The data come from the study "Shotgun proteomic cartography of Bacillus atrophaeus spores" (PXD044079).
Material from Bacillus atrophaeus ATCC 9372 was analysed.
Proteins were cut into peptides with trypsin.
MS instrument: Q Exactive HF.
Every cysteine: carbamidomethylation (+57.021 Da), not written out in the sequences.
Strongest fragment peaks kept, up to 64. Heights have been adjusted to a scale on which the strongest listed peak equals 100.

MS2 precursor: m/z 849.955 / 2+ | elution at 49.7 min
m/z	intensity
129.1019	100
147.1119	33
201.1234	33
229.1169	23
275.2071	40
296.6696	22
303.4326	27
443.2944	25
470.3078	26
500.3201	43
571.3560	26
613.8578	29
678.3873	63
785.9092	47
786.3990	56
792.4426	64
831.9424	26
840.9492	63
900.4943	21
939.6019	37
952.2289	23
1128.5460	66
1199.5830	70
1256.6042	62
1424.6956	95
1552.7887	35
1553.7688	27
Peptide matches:
1. DIDEATDRVIAGPAKK (prob. 99%)
Elemental formula: C72H123N21O26 | Calculated monoisotopic mass: 1697.8948 Da | Protein: ATP-dependent zinc metalloprotease FtsH (ftsH, A0ABN3ZFS3) | Taxon: Bacillus atrophaeus
Explained peaks:
129.1019	100	y1-H2O
147.1119	33	y1
201.1234	33	a2
229.1169	23	b2
275.2071	40	y2
296.6696	22	unknown
303.4326	27	unknown
443.2944	25	y4
470.3078	26	y9^2+
500.3201	43	y5
571.3560	26	y6
613.8578	29	y12^2+
678.3873	63	y13^2+
785.9092	47	unknown
786.3990	56	unknown
792.4426	64	y15^2+
831.9424	26	unknown
840.9492	63	parent-H2O^2+
900.4943	21	unknown
939.6019	37	y9
952.2289	23	unknown
1128.5460	66	b10
1199.5830	70	b11
1256.6042	62	b12
1424.6956	95	b14
1552.7887	35	b15
1553.7688	27	unknown